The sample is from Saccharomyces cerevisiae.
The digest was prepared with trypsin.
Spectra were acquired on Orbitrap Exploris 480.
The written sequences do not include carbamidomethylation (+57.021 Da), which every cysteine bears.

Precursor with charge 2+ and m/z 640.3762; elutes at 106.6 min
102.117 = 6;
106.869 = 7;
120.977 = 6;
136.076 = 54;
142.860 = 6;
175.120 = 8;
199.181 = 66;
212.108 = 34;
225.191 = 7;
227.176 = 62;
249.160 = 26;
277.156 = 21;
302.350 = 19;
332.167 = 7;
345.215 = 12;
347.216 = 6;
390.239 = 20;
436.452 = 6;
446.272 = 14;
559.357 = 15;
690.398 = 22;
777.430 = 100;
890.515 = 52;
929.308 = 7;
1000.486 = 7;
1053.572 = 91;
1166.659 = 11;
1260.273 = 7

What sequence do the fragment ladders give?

Charge 2+ and m/z 640.3762 put the neutral mass of the precursor at 1278.738 Da.

From a start of water plus a proton (19.018), the y ions read from the C-terminal end:
y1 175.120: +156.102 = R
y ion 446.272: +271.152 = an unassigned stretch
y ion 559.357: +113.085 = L/I
y ion 690.398: +131.041 = M
y ion 777.430: +87.032 = S
y ion 890.515: +113.085 = L/I
y ion 1053.572: +163.057 = Y
y ion 1166.659: +113.087 = L/I
MH+ minus the last y ion: 113.09 = L/I

For the b series, read from the N-terminus and start from a proton (1.007):
b2 227.176: +226.169 = possibly L/I + L/I
b3 390.239: +163.063 = Y

So far the sequence reads LLYLSML[271.152]R, with masses in place of the unread parts. L stands for leucine or isoleucine, which have the same mass.

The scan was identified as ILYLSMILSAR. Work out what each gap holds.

271.152 = LSA (calculated 271.153)
The peptide's calculated mass is 1278.737 Da.

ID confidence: 99%
Peaks accounted for: 136.076: immonium Y, 175.120: y1, 199.181: a2, 227.176: b2, 249.160: internal LY-CO, 277.156: internal LY, 332.167: internal LSM, 390.239: b3, 446.272: y4, 559.357: y5, 690.398: y6, 777.430: y7, 890.515: y8, 1053.572: y9, 1166.659: y10